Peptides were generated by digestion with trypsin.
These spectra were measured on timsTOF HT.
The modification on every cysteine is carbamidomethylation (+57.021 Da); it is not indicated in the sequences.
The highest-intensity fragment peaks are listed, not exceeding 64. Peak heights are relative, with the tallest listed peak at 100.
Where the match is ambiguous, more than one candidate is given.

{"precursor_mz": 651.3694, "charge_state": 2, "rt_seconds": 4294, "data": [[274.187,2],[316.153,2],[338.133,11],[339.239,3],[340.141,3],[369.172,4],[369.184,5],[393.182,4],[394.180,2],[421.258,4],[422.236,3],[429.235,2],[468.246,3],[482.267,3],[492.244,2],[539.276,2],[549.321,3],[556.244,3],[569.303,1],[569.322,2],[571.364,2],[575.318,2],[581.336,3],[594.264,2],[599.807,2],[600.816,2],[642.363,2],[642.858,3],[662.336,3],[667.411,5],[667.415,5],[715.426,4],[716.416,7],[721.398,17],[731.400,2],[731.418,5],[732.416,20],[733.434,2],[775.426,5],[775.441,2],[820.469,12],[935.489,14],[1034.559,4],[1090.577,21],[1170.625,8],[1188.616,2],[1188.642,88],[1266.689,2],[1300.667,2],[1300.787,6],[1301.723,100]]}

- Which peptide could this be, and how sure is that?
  {"LPGVDVATQFVR": "99%"}

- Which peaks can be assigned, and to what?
  274.187 → y2
421.258 → y3
468.246 → y8++
482.267 → b5
549.321 → y4
581.336 → b6
642.363 → precursor-H2O++
642.858 → precursor-NH3++
721.398 → y6
820.469 → y7
935.489 → y8
1034.559 → y9
1170.625 → y11-H2O
1188.642 → y11
1301.723 → precursor

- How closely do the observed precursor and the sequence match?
  The error is +7.9 ppm, given a calculated m/z of 651.3642.

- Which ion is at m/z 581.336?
  Identity of m/z 581.336: b6 - the first 6 residues (LPGVDV), charge 1+.